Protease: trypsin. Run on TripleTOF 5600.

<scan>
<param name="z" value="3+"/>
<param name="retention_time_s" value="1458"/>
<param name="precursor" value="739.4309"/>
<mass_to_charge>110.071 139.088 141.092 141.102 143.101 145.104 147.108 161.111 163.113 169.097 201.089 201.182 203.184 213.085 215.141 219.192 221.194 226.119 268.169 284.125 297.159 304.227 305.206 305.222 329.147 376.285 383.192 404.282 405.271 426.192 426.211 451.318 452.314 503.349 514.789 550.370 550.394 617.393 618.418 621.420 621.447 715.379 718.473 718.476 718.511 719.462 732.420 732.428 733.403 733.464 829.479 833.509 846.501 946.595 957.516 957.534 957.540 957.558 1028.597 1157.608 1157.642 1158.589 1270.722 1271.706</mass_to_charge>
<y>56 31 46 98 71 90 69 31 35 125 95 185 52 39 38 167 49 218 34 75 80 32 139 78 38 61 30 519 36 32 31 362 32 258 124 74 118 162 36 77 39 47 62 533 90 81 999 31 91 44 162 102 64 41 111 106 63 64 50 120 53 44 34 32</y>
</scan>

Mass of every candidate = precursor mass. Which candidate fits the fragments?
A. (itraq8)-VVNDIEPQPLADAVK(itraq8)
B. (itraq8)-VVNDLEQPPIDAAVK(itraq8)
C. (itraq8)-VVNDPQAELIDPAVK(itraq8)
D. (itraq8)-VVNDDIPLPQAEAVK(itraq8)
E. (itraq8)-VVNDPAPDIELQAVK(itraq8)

C. The b and y ions that match come to 7 for A, 7 for B, 13 for C, 7 for D and 8 for E.

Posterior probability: 99%
Peak identities: [(141.10, "internal-PA-28"), (169.10, "internal-PA"), (201.09, "internal-AE"), (213.09, "internal-DP"), (226.12, "internal-PQ"), (284.13, "internal-DPA"), (297.16, "internal-PQA"), (329.15, "internal-VND"), (376.29, "a1"), (383.19, "internal-DPAV"), (404.28, "b1"), (451.32, "y1"), (503.35, "b2"), (550.39, "y2"), (617.39, "b3"), (621.42, "y3"), (718.48, "y4"), (732.42, "b4"), (829.48, "b5"), (833.51, "y5"), (946.60, "y6"), (957.53, "b6"), (1157.61, "b8")]